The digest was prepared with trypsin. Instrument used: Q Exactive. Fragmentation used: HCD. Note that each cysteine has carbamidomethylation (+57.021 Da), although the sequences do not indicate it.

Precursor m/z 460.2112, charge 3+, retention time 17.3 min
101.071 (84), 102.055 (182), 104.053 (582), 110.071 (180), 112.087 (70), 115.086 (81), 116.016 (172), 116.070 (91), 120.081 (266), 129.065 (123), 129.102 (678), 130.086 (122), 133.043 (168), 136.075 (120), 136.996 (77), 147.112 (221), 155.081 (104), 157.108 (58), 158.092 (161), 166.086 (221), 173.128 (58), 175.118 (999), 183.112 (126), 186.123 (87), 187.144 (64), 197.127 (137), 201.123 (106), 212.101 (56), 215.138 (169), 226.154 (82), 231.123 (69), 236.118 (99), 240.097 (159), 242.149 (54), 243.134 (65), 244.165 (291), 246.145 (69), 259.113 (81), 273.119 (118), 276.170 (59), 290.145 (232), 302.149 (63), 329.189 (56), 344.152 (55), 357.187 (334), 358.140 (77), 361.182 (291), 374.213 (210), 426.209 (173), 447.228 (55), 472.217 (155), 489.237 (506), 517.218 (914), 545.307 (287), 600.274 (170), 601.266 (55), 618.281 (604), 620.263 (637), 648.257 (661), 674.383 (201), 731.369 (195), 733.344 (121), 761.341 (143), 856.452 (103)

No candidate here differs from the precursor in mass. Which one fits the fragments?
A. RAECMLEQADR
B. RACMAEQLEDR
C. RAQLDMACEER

Choice A, RAECMLEQADR. Matches (b and y ions) = 11 for A, 2 for B and 1 for C.

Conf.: 99%
Peak assignments: 175.118 (y1) | 517.218 (b4) | 648.257 (b5) | 620.263 (a5) | 618.281 (y5) | 104.053 (immonium M) | 489.237 (y4) | 357.187 (b3) | 361.182 (y3) | 290.145 (y2) | 731.369 (y6) | 102.055 (immonium E) | 600.274 (y5-H2O) | 215.138 (internal LE-CO) | 133.043 (immonium C(cam)) | 158.092 (y1-NH3) | 472.217 (y4-NH3) | 761.341 (b6) | 733.344 (a6) | 273.119 (y2-NH3) | 236.118 (y4-H2O^2+) | 101.071 (immonium Q) | 259.113 (b4^2+) | 112.087 (immonium R-NH3) | 243.134 (internal LE) | 157.108 (y1-H2O) | 329.189 (a3) | 344.152 (y3-NH3)